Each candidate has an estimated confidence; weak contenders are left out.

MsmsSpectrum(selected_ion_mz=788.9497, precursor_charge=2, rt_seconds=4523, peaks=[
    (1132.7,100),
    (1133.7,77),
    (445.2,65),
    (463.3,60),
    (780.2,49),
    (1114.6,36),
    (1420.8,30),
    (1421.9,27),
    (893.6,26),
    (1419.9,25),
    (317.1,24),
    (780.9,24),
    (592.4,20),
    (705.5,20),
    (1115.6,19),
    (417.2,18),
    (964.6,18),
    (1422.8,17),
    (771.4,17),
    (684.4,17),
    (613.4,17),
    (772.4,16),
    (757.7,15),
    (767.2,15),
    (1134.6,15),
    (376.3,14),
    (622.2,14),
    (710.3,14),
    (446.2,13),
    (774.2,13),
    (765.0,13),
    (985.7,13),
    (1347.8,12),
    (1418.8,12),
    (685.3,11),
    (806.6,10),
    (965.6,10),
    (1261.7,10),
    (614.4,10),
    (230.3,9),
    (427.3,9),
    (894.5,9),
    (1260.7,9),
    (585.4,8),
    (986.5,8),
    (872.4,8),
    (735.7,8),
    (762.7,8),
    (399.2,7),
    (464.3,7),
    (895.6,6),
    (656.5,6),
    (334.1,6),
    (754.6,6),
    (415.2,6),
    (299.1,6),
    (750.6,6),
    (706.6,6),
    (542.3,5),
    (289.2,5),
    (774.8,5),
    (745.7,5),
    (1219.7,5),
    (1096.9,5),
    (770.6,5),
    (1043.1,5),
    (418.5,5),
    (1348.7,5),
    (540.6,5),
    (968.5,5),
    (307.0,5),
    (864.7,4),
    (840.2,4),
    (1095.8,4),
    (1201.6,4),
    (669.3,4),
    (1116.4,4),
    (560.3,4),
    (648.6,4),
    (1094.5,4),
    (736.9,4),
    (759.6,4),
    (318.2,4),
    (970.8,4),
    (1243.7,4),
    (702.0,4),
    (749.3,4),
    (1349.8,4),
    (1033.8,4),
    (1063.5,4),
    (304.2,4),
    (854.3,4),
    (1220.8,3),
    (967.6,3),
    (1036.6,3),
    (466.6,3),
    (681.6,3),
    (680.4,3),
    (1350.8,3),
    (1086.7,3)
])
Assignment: [TMT6plex]-SQPAASTLESK[TMT6plex] [high]
Elemental formula: C62[13C]8H119N15[15N]2O23
Error: -1.6 ppm
Source protein: Proliferation marker protein Ki-67 (MKI67, P46013)
Protein's organism: Homo sapiens
Annotated peaks: 289.2 = a1 | 317.1 = b1 | 376.3 = y1 | 417.2 = a2 | 427.3 = b2-H2O | 445.2 = b2 | 446.2 = b2 iso1 | 463.3 = y2 | 464.3 = y2 iso1 | 542.3 = b3 | 585.4 = a4 | 592.4 = y3 | 613.4 = b4 | 684.4 = b5 | 705.5 = y4 | 706.6 = y4 iso1 | 771.4 = b6 | 780.2 = precursor-H2O++ | 806.6 = y5 | 872.4 = b7 | 893.6 = y6 | 894.5 = y6 iso1 | 964.6 = y7 | 965.6 = y7 iso1 | 967.6 = b8-H2O | 968.5 = b8-NH3 | 985.7 = b8 | 986.5 = b8 iso1 | 1086.7 = a9 | 1114.6 = b9 | 1132.7 = y9 | 1133.7 = y9 iso1 | 1201.6 = b10 | 1243.7 = y10-NH3 | 1260.7 = y10

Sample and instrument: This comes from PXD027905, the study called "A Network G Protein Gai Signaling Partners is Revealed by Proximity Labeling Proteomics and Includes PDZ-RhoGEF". Sample: Homo sapiens. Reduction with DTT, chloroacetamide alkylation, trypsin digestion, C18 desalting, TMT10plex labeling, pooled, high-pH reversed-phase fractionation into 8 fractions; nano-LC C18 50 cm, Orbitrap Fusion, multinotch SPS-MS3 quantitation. The sample was digested using trypsin. Instrument used: Orbitrap Fusion. Fragmentation used: CID. Expect fragment mass errors of up to 0.5 m/z.